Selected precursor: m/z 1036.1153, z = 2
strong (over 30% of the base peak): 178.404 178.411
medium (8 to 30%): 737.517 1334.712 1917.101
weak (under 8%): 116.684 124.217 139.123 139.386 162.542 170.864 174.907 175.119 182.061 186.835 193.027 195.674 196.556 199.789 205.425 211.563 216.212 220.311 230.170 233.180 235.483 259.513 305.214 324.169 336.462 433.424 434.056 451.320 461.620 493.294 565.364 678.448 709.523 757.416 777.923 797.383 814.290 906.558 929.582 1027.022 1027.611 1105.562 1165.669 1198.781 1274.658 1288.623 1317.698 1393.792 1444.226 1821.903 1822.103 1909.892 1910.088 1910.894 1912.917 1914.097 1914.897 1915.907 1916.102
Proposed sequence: [TMTpro]-K[TMTpro]PSEDEVLNK[TMTpro]
Confidence: 0.98
Elemental formula: C73[13C]21H158N16[15N]6O28
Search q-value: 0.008
From protein: EH domain-binding protein 1 (EHBP1, Q8NDI1)
Residues: 1056-1065
Organism: Homo sapiens
Precursor neutral mass: 2070.216 Da
Order taken from the database: P2-D5, E6-V7
Fragment matches: cleaved tag = 305.214; y1 = 451.320; y2 = 565.364; y3 = 678.448; a1 = 709.523; b1 = 737.517; y5 = 906.558; p-NH3(2+) = 1027.611; b5 = 1165.669; y9-NH3 = 1317.698; y9 = 1334.712; b7 = 1393.792

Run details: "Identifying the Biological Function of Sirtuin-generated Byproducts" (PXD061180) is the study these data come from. The biological source of the sample is Homo sapiens. Enzyme: trypsin. Recorded with HCD fragmentation (instrument: Orbitrap Fusion Lumos).